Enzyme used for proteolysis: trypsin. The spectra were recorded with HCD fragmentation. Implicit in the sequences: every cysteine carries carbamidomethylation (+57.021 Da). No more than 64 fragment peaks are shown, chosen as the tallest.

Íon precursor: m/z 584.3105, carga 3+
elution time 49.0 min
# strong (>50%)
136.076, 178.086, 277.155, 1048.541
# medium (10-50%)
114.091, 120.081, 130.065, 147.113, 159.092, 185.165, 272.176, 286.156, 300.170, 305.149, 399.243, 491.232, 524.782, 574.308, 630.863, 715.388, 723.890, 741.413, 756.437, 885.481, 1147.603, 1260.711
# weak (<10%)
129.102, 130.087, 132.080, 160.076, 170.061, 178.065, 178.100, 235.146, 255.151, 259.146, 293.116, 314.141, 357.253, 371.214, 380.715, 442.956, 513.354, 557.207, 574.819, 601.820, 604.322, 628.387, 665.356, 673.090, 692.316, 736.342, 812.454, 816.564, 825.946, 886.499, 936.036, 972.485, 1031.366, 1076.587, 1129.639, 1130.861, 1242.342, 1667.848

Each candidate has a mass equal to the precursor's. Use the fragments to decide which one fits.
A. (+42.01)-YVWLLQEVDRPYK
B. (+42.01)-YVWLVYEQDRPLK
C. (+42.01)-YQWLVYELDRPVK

Choice B, (+42.01)-YVWLVYEQDRPLK.

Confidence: 0.99
Ions assigned: 147.11 (y1); 357.25 (y3); 513.35 (y4); 628.39 (y5); 756.44 (y6); 885.48 (y7); 1048.54 (y8); 524.78 (y8^2); 1147.60 (y9); 574.31 (y9^2); 1260.71 (y10); 630.86 (y10^2); 723.89 (y11^2); 305.15 (b2); 491.23 (b3); 604.32 (b4); 129.10 (y1-H2O); 130.09 (y1-NH3); 715.39 (y11-NH3^2); 178.09 (a1); 277.16 (a2); 272.18 (internal-WL-CO); 286.16 (internal-VW); 293.12 (internal-YE); 300.17 (internal-WL); 399.24 (internal-VWL); 136.08 (immonium Y); 159.09 (immonium W)